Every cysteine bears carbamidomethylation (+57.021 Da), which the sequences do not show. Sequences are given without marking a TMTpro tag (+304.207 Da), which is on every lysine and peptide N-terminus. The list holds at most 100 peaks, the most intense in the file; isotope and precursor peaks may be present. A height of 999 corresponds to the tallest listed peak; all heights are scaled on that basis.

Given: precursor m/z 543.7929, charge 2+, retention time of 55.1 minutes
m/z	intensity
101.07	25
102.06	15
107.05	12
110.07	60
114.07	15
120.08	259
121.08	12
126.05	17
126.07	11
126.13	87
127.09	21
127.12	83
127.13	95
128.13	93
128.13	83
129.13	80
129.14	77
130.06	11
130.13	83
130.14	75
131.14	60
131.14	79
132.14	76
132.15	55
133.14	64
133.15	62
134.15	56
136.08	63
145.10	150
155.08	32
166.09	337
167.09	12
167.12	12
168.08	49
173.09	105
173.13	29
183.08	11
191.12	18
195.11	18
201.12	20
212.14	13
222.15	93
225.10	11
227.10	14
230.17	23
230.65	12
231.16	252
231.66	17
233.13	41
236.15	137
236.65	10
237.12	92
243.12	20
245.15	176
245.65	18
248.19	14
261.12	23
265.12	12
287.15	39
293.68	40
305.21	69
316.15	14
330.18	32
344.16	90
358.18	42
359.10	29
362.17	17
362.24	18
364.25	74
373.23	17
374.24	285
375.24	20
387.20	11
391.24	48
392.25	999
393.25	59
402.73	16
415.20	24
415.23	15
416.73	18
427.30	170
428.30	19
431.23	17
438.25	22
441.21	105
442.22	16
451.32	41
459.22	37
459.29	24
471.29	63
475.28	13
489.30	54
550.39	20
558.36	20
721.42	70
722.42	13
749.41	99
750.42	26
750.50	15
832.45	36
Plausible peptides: {"SPPYTAF": "95%"}
Molecular formula: C46[13C]7H76N8[15N]2O14
Calculated mass: 1085.5718 Da
From protein: Eukaryotic translation initiation factor 4B (EIF4B, P23588)
Position in protein: 93-99
Protein's organism: Homo sapiens
Specificity: one end was not made by the enzyme
Ion assignments: 120.08 Imm-F, 121.08 Imm-F 13C, 126.13 reporter, 127.12 reporter, 127.13 reporter, 128.13 reporter, 128.13 reporter, 129.13 reporter, 129.14 reporter, 130.13 reporter, 130.14 reporter, 131.14 reporter, 131.14 reporter, 132.14 reporter, 132.15 reporter, 133.14 reporter, 133.15 reporter, 134.15 reporter, 136.08 Imm-Y, 145.10 int(TA-CO), 155.08 int(TA-H2O), 166.09 y1, 167.09 y1 13C, 167.12 int(PP-CO), 173.09 int(TA), 195.11 int(PP), 233.13 int(PY-CO), 237.12 y2, 261.12 int(PY), 265.12 int(YT), 305.21 intact tag, 344.16 int(PYT-H2O), 358.18 int(PPY), 362.17 int(PYT), 364.25 a1, 392.25 b1, 393.25 b1 13C, 459.22 int(PPYT), 471.29 b2-H2O, 489.30 b2, 558.36 a3, 721.42 a4, 722.42 a4 13C, 749.41 b4, 750.42 b4 13C, 832.45 b5-H2O

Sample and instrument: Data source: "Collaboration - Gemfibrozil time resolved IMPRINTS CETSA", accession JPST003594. Species of origin: Homo sapiens. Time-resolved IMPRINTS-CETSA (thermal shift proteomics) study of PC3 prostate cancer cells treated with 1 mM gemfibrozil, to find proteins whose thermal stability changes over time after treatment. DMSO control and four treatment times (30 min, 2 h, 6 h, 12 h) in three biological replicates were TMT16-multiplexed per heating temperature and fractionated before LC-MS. PC3 cells treated with gemfibrozil or DMSO, heat-challenged at several temperatures, soluble proteins digested, TMT16 labelled and pooled per temperature, fractionated offline, analysed on a Q Exactive. Recorded for this sample: strain: PC3; fraction: 8. The proteins underwent trypsin digestion. Spectra were acquired by HCD fragmentation; the instrument was Q Exactive.